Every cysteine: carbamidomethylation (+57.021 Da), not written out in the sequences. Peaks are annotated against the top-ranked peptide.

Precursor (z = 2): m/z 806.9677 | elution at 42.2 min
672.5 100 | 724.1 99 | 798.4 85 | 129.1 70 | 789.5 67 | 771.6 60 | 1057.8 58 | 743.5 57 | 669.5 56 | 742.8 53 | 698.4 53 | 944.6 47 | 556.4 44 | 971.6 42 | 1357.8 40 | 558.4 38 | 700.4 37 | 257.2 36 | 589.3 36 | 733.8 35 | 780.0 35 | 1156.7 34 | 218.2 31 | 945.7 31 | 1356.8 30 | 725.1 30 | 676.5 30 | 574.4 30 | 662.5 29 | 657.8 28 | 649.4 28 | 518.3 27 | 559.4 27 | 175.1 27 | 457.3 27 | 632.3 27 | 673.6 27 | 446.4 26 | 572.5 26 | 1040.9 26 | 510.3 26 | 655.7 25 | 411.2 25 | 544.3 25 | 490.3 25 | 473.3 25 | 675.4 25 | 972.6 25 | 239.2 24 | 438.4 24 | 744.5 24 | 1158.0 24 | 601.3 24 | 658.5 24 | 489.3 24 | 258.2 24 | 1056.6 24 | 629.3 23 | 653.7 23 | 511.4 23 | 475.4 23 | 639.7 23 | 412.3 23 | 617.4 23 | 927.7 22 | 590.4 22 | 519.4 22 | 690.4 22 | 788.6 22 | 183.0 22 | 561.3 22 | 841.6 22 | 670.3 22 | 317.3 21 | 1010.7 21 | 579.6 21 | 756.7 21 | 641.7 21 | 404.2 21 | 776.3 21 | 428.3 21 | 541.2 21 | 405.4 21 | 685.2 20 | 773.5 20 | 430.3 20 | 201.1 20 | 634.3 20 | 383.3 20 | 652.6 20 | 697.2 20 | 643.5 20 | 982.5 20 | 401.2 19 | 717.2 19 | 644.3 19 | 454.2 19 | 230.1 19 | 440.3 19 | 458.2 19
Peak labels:
| m/z | ion |
|---|---|
| 218.2 | y2 +AK |
| 317.3 | y3 +V |
| 446.4 | y4 +E |
| 574.4 | y5 +K |
| 944.6 | y8 +QEL |
| 1057.8 | y9 +I |
| 1156.7 | y10 +V |
| 1356.8 | y12 +EA |
| 742.8 | y13^2+ +Q |
| 257.2 | b2 +KQ |
| 457.3 | b4 +EA |
| 556.4 | b5 +V |
| 669.5 | b6 +I |
| 698.4 | b12^2+ |
| 129.1 | y1-H2O |
| 201.1 | y2-NH3 |
| 428.3 | y4-H2O |
| 239.2 | b2-H2O |
| 440.3 | b4-NH3 |
| 798.4 | prec-H2O^2+ |
| 670.3 | b6 M+1 |
| 945.7 | y8 M+1 |
Call: KQEAVIQELKEVAK
Confidence: 99%
Calculated mass: 1611.9196 Da | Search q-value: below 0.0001 | Organism: Toxoplasma gondii

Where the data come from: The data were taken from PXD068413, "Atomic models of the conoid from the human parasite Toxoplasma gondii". This one is from Toxoplasma gondii. The peptides result from digestion with trypsin. Recorded on Orbitrap Eclipse. Fragment m/z values are accurate only to about 0.5.